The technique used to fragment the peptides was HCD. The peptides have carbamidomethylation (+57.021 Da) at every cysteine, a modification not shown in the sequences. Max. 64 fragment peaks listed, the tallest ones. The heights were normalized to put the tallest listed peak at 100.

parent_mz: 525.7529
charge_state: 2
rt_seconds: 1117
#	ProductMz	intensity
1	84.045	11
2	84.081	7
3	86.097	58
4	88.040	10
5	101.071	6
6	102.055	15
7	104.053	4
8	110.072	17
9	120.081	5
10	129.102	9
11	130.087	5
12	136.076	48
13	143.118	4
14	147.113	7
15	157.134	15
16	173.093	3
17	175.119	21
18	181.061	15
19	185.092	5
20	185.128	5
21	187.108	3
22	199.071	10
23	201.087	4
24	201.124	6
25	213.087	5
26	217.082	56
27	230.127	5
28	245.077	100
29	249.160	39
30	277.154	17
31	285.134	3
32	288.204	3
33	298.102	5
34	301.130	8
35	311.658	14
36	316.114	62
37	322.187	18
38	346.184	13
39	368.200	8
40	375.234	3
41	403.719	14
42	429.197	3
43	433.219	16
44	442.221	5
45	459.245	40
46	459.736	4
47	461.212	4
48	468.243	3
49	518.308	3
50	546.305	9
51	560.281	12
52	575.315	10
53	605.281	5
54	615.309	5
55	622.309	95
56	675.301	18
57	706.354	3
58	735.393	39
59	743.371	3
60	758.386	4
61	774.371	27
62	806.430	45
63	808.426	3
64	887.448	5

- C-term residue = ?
  R (arginine).

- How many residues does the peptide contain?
  8 residues.

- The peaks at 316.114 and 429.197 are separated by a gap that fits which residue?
  It works out to 113.083, which fits leucine or isoleucine (L/I) (residue mass 113.084).

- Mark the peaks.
  175.119 y1+ +R
322.187 y2+ +F
459.245 y3+ +H
622.309 y4+ +Y
311.658 y4++
735.393 y5+ +I
368.200 y5++
806.430 y6+ +A
403.719 y6++
468.243 y7++ +E
245.077 b2+ +DE
316.114 b3+ +A
429.197 b4+ +I
442.221 y3-NH3+
605.281 y4-NH3+
298.102 b3-H2O+
88.040 a1+
217.082 a2+
157.134 internal AI-CO
173.093 internal EA-CO
185.128 internal AI
201.087 internal EA
249.160 internal IY-CO
277.154 internal IY
285.134 internal HF
301.130 internal YH
84.045 immonium E-H2O
86.097 immonium L/I
102.055 immonium E
110.072 immonium H
120.081 immonium F
136.076 immonium Y

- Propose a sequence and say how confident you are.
  DEAIYHFR
Assignment confidence: almost certain

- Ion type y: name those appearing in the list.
  y1, y2, y3, y4, y5, y6 and y7.

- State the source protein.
  Complex I intermediate-associated protein 30, mitochondrial (NDUFAF1, Q9Y375), residues 88 to 95.